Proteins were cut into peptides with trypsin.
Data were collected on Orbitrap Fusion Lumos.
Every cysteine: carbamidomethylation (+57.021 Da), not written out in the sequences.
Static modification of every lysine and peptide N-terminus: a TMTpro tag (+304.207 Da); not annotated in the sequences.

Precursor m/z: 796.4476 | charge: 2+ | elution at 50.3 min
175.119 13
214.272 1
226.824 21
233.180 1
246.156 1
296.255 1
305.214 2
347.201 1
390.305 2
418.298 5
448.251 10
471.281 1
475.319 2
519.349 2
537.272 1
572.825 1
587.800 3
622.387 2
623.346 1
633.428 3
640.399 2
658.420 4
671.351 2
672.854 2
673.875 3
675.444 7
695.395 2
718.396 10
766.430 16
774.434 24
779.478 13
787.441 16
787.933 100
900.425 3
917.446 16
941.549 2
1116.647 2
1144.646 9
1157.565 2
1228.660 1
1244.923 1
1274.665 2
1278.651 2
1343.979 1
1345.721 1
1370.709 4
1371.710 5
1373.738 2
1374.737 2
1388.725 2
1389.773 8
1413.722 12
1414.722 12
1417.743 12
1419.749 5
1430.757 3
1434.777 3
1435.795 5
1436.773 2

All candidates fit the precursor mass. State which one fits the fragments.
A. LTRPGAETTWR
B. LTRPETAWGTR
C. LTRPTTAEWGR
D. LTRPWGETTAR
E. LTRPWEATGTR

D (LTRPWGETTAR). b and y ions matched: 7 for A, 7 for B, 7 for C, 14 for D and 7 for E.

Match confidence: almost certain, 99%
Fragment annotation: 175.119 is y1, 246.156 is y2, 305.214 is intact tag, 347.201 is y3, 390.305 is a1, 418.298 is b1, 448.251 is y4, 471.281 is b5-NH3++, 519.349 is b2, 537.272 is y9++, 572.825 is b7++, 587.800 is y10++, 623.346 is b8++, 658.420 is b3-NH3, 673.875 is b9++, 675.444 is b3, 787.441 is parent-H2O++, 787.933 is parent-NH3++, 900.425 is y8-NH3, 917.446 is y8, 941.549 is b5-NH3, 1116.647 is a7, 1144.646 is b7, 1157.565 is y10-NH3, 1228.660 is b8-NH3